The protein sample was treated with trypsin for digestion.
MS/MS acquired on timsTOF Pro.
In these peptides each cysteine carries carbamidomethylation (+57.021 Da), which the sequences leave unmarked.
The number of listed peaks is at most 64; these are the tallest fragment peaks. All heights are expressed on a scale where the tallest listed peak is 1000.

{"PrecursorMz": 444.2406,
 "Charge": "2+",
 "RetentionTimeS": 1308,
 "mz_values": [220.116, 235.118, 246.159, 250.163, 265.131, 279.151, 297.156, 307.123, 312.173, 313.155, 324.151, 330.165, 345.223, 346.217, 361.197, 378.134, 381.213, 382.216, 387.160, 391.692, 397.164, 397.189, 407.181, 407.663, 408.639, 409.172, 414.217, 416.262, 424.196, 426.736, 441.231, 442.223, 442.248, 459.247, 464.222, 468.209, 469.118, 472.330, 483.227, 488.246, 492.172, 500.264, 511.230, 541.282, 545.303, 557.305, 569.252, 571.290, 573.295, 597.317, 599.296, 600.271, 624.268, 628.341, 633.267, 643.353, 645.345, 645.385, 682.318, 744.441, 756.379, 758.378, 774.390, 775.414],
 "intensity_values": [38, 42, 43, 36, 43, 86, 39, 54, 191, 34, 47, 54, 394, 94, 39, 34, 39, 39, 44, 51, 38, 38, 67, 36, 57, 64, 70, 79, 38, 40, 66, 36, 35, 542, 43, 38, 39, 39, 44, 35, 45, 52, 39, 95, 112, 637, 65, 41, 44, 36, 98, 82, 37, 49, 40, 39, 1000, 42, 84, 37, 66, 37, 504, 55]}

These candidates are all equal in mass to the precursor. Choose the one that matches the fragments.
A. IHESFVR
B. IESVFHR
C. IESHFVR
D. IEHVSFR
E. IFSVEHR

B. b and y ions matched to peaks: 1 for A, 5 for B, 3 for C, 2 for D and 2 for E.

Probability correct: 0.90
Marked peaks: y2 312.17, y3 459.25, y5 645.35, y6 774.39, b3 330.17, y3-NH3 442.22, y4-NH3 541.28, y6-H2O 756.38